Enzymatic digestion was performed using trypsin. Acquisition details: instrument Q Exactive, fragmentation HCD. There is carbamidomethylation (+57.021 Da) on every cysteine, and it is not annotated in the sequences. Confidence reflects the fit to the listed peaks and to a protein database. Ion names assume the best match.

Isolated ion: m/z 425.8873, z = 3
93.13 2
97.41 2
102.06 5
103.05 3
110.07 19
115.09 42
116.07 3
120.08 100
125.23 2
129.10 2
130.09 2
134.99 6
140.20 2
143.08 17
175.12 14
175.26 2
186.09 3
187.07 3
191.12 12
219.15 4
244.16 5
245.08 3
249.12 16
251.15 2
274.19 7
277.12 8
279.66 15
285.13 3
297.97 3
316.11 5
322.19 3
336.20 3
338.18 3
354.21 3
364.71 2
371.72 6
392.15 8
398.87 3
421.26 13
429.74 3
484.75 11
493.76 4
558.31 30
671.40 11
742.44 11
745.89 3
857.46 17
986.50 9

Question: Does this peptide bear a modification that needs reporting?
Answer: No modification to report.

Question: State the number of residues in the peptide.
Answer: 11 residues.

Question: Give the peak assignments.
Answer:
120.08,imm. F
115.09,a2
558.31,y4
110.07,imm. H
143.08,b2
857.46,y7
249.12,internal FE-CO
279.66,y4(2+)
175.12,y1
421.26,y3
484.75,y8-H2O(2+)
671.40,y5
742.44,y6
986.50,y8
277.12,internal FE
392.15,internal FED
274.19,y2
371.72,y6(2+)
316.11,internal EDA
102.06,imm. E
493.76,y8(2+)
285.13,internal HF
336.20,y5(2+)
245.08,internal ED
322.19,internal ALH
187.07,internal DA
251.15,internal LH

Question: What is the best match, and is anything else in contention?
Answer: AAFEDALHFVR (0.99)

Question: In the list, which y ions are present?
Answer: y1, y2, y3, y4, y5, y6, y7 and y8.

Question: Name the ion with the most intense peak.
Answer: Identity of m/z 120.08: imm. F - the immonium ion of phenylalanine.

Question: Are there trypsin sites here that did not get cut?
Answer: Missed cleavages: none.

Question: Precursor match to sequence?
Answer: The calculated m/z comes out at 425.8875, for an error of -0.5 ppm.